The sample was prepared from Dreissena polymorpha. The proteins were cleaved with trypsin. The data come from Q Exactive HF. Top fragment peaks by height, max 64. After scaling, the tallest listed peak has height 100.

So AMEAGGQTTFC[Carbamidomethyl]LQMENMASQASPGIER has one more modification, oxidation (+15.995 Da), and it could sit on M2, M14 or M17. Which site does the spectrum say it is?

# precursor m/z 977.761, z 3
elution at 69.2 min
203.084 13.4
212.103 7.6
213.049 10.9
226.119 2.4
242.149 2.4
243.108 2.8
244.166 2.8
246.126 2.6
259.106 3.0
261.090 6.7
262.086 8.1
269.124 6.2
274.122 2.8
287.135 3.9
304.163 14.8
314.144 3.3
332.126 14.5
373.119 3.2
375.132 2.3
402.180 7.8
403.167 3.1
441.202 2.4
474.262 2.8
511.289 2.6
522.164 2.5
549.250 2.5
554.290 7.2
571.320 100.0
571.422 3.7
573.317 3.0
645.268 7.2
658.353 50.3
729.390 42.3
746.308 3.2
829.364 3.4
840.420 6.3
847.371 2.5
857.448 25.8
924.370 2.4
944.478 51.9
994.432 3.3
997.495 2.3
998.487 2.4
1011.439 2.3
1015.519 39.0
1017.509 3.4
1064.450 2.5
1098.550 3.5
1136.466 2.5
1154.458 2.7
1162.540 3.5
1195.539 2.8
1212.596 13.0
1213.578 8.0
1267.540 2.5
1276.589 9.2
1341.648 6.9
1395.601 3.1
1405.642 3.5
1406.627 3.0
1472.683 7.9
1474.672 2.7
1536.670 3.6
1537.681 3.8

The site is M17, and the peptide is written AMEAGGQTTFC[Carbamidomethyl]LQMENM[Oxidation]ASQASPGIER. The ions y11 at 1162.540, y12 at 1276.589 and y13 at 1405.642 fit M17 and not M14. Evidence: b2 at 203.084, b3 at 332.126 and y12 at 1276.589. Fits M17. Does not fit M2.

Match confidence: secure, 98%
Fragment annotation: 203.084 (b2), 242.149 (internal LQ), 243.108 (internal GGQ), 246.126 (internal C[Carbamidomethyl]L-CO), 261.090 (internal ME), 262.086 (internal NM[Oxidation]), 274.122 (internal C[Carbamidomethyl]L), 287.135 (y2-NH3), 304.163 (y2), 314.144 (internal AGGQ), 332.126 (b3), 375.132 (internal MEN), 402.180 (internal C[Carbamidomethyl]LQ), 403.167 (b4), 474.262 (y4), 549.250 (internal FC[Carbamidomethyl]LQ), 554.290 (y5-NH3), 571.320 (y5), 645.268 (b7), 658.353 (y6), 729.390 (y7), 746.308 (b8), 829.364 (b9-H2O), 840.420 (y8-NH3), 847.371 (b9), 857.448 (y8), 944.478 (y9), 994.432 (b10), 997.495 (y10-H2O), 998.487 (y10-NH3), 1015.519 (y10), 1098.550 (y11-CH4SO), 1136.466 (b11-H2O), 1154.458 (b11), 1162.540 (y11), 1212.596 (y12-CH4SO), 1267.540 (b12), 1276.589 (y12), 1341.648 (y13-CH4SO), 1395.601 (b13), 1405.642 (y13), 1472.683 (y14-CH4SO), 1536.670 (y14), 1537.681 (y14 M+1)